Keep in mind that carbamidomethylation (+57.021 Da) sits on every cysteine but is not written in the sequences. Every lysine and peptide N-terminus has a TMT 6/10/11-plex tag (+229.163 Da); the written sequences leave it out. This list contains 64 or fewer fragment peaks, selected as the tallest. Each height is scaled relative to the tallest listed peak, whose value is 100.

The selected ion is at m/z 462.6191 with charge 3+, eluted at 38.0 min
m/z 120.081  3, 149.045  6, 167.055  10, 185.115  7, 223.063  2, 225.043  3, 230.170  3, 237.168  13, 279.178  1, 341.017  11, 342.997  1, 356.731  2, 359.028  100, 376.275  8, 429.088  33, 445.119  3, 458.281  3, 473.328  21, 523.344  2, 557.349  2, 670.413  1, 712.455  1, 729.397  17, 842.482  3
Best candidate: DIVGDLAPK
P(correct): 99%
Alternatives: none
Elemental formula: C57[13C]8H110N12[15N]2O18
Calculated mass: 1384.8332 Da
Precursor mass error: +1.7 ppm
Explained intensity: 27%
Neutral mass: 1384.835 Da
Peak assignments: [(230.170, "intact tag"), (237.168, "y2++"), (376.275, "y1+"), (458.281, "b2+"), (473.328, "y2+"), (557.349, "b3+"), (729.397, "b5+"), (842.482, "b6+")]

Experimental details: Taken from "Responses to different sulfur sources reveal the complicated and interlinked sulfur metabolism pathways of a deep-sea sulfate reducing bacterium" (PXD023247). Sample: Oceanidesulfovibrio marinus. Sample conditions: run type: fraction series; strain: CS1; material: cells. The digestion used trypsin. Acquisition details: instrument Q Exactive Plus, fragmentation HCD.